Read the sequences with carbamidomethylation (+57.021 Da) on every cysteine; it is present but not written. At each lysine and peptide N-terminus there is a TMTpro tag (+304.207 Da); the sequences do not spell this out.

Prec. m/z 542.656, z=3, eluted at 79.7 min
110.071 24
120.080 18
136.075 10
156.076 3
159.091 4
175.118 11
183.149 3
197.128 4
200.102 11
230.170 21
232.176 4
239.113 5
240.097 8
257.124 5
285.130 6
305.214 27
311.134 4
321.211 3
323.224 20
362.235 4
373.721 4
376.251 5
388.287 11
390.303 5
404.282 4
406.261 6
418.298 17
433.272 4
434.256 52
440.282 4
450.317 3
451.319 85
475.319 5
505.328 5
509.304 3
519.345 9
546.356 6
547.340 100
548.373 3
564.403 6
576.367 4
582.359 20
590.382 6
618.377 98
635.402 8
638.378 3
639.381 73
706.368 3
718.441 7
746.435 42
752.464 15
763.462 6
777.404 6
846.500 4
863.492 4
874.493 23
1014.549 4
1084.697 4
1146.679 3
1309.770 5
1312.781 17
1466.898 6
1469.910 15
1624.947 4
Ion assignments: y_1+ at 451.319, y_2+ at 582.359, y_3+ at 639.381, y_4+ at 752.464, b_1+ at 434.256, b_2+ at 547.340, b_3+ at 618.377, b_4+ at 746.435, b_5+ at 874.493, y_5-NH3+ at 863.492, a_1+ at 406.261, a_2+ at 519.345, a_3+ at 590.382, a_4+ at 718.441, a_5+ at 846.500, internal AQ at 200.102, internal QQ at 257.124, tag ion at 305.214
Peptide: EIAQQLGMK
ID confidence: 0.99
Modified residues: only the fixed ones
Elemental formula: C59[13C]14H126N14[15N]4O20S
Theoretical neutral mass: 1624.9468 Da
Backbone bonds with an ion: 8 of 8
Protein: NADH dehydrogenase [ubiquinone] 1 alpha subcomplex subunit 10, mitochondrial (Ndufa10, Q99LC3)
Location: 76-84

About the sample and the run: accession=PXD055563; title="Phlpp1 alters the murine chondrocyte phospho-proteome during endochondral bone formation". Biological source: Mus musculus. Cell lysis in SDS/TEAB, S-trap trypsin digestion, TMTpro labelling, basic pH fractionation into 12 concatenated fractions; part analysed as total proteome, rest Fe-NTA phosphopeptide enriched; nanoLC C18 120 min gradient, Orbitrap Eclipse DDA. For digestion, trypsin was used.